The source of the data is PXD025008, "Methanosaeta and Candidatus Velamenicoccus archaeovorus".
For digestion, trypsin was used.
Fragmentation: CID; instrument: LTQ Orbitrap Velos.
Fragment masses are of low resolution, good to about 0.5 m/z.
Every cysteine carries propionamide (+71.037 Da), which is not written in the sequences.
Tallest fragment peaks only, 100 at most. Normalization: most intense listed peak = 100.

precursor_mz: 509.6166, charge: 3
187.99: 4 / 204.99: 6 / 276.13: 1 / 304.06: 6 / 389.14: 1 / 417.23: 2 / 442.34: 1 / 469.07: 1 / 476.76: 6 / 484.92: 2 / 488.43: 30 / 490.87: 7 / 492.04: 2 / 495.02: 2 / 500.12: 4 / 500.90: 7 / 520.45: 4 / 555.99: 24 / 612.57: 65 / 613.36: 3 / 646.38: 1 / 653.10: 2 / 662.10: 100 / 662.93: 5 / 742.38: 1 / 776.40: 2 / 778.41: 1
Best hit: GM(+15.99)VLAATGSITPHKK
Reliability: very likely, 90%
Mods: oxidation on M2 | Bond coverage: 5 of 14 | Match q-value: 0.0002 | Stretches of unproven order: A6-K15
Peak annotations: 204.99 is b(2) | 304.06 is b(3) | 417.23 is b(4) | 488.43 is b(5) | 490.87 is y(14) 3+ | 500.90 is b(11)-H2O 2+ | 520.45 is y(10) 2+ | 555.99 is y(11) 2+ | 612.57 is y(12) 2+ | 653.10 is y(13)-H2O 2+ | 662.10 is y(13) 2+